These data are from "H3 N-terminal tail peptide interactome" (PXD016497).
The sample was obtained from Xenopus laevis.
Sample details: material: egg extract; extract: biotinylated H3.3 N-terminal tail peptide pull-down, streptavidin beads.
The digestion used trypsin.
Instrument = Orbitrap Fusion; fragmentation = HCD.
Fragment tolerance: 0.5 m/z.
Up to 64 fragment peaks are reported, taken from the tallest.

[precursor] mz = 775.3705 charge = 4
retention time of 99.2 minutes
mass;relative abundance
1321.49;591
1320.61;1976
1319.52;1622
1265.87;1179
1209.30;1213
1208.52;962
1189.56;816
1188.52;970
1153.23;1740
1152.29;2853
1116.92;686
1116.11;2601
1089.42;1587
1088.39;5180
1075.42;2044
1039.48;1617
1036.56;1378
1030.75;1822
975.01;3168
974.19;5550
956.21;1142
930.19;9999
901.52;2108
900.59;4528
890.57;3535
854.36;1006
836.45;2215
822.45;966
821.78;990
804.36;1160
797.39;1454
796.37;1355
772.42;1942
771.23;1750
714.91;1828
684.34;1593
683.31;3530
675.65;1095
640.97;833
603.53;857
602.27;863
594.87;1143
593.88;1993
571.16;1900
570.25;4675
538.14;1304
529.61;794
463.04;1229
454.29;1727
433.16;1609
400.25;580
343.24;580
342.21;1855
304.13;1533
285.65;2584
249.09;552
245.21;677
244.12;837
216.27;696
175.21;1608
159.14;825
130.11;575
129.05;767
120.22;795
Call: VQNRDGEFELMHVDEFIDQLLHEER (0.99)
Elemental formula: C134H204N38O45S
Monoisotopic mass: 3097.4563 Da
Bond coverage: 17 of 24
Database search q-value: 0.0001
Neutral mass: 3097.453 Da
Assigned peaks: 120.22 [Imm-F], 175.21 [y1], 285.65 [y4^2+], 304.13 [y2], 342.21 [b3 or y5^2+], 400.25 [b7^2+], 433.16 [y3], 538.14 [b9^2+], 570.25 [y4], 571.16 [y4 iso1], 683.31 [y5], 684.34 [y5 iso1], 714.91 [y11^2+], 772.42 [y12^2+], 796.37 [y6], 821.78 [y13^2+], 890.57 [y14^2+], 900.59 [b15^2+], 956.21 [y15^2+], 974.19 [b16^2+], 1030.75 [b17^2+], 1039.48 [y8], 1075.42 [b9], 1088.39 [b18^2+], 1152.29 [b19^2+], 1188.52 [b10], 1189.56 [b10 iso1], 1208.52 [b20^2+], 1319.52 [b11]